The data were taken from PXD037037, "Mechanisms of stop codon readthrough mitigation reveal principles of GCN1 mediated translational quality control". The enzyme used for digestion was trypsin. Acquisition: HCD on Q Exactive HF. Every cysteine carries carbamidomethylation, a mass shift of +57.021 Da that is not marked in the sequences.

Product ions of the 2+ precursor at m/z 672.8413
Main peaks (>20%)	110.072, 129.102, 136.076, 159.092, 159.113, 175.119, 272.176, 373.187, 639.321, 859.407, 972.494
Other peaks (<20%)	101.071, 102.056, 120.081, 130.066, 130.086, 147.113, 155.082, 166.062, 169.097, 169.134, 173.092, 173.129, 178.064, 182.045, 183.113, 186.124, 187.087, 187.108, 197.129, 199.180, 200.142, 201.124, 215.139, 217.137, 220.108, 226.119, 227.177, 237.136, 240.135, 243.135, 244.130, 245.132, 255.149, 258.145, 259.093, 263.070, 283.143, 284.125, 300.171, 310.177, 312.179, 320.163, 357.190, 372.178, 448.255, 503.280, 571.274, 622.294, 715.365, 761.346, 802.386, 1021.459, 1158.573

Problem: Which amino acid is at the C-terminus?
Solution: That is arginine (R).

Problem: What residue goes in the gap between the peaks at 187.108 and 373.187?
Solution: Taking the difference yields 186.079, in agreement with tryptophan (W), residue mass 186.079.

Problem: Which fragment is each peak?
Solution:
mz,ion
159.092,Imm-W
859.407,y7
639.321,y5
110.072,Imm-H
175.119,y1
159.113,a2
136.076,Imm-Y
972.494,y8
272.176,int WL-28
373.187,b3
312.179,y2
187.108,b2
1158.573,y9
802.386,y6
300.171,int WL
102.056,Imm-E
357.190,int WLG
622.294,y5-17
320.163,y5^2
571.274,y9-17^2
169.097,b2-18

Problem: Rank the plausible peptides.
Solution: SVWLGYPTEHR
Confidence in the match: secure, 99%

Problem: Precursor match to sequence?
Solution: Taking 672.8384 as the calculated m/z, the error equals +4.3 ppm.

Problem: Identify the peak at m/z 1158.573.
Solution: The ion observed at m/z 1158.573 is y9. It represents the last 9 residues (WLGYPTEHR), charge 1+.

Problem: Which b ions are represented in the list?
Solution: b2 and b3.

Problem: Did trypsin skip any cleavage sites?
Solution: Zero.